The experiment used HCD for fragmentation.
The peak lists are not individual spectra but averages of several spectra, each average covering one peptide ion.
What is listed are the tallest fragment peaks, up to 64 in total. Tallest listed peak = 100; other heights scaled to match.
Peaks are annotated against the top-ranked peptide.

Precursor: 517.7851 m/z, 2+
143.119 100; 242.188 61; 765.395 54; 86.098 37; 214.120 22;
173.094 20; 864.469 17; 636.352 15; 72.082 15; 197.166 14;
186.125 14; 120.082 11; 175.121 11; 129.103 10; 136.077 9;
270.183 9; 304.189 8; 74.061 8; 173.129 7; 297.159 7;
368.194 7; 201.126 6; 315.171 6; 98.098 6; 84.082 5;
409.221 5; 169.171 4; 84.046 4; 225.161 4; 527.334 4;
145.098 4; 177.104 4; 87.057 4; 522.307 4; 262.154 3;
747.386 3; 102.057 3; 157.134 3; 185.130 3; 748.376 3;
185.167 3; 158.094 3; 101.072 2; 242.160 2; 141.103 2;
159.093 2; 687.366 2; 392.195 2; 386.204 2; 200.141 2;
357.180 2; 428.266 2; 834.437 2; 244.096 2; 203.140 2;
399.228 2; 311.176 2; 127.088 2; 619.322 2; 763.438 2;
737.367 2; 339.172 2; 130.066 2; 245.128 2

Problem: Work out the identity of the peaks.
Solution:
175.121: y1 +R
262.154: y2 +S
409.221: y3 +F
522.307: y4 +L
636.352: y5 +N
765.395: y6 +E
864.469: y7 +V
270.183: b2 +[Carbamidomethyl]-LV
399.228: b3 +E
158.094: y1-NH3
245.128: y2-NH3
392.195: y3-NH3
619.322: y5-NH3
747.386: y6-H2O
748.376: y6-NH3
143.119: a1
242.188: a2
244.096: int EN
339.172: int ENL-H2O
357.180: int ENL
72.082: immonium V
84.046: immonium E-H2O
86.098: immonium L/I
87.057: immonium N
102.057: immonium E
120.082: immonium F

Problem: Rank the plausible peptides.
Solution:
  [Carbamidomethyl]-LVENLFSR (very strong, 99%)

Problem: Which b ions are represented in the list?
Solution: b2 and b3.

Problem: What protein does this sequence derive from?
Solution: Uncharacterized GST-like protein YibF (yibF, P0ACA1), residues 184 to 191.

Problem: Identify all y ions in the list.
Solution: y1, y2, y3, y4, y5, y6 and y7.

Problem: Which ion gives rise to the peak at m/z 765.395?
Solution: The peak at m/z 765.395 is the ion y6, which here means the last 6 residues (ENLFSR), charge 1+.